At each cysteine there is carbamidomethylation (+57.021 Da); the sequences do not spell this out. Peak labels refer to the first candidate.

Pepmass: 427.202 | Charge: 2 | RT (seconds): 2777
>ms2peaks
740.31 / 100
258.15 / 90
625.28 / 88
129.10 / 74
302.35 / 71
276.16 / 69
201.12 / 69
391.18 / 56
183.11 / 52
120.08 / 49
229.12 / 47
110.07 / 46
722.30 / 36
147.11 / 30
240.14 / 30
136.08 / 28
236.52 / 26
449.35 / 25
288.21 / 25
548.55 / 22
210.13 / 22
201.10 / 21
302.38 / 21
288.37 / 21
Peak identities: imm. F 120.08, y1-H2O 129.10, y1 147.11, a2 201.12, b2 229.12, y2-H2O 258.15, y2 276.16, y3 391.18, y5 625.28, y6-H2O 722.30, y6 740.31
Proposed peptide: LDSFDT[Formyl]K
Confidence in the match: fairly high
Modifications: formylation on T6
Chemical formula: C37H56N8O15
Intensity explained: 63%
From protein: Large ribosomal subunit protein bL12m (MNP1, P53163)
Location: 131-137
Organism: Saccharomyces cerevisiae
Precursor neutral mass: 852.389 Da
Residues whose order the peaks leave open: S3-F4

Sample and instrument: Organism: Saccharomyces cerevisiae. Experimental condition: material: isolated mitochondria; extract: digitonin-solubilised protein complexes, blue native gel slice; fraction: gel slice 113. Digestion was done with trypsin. Run on Orbitrap Exploris 480.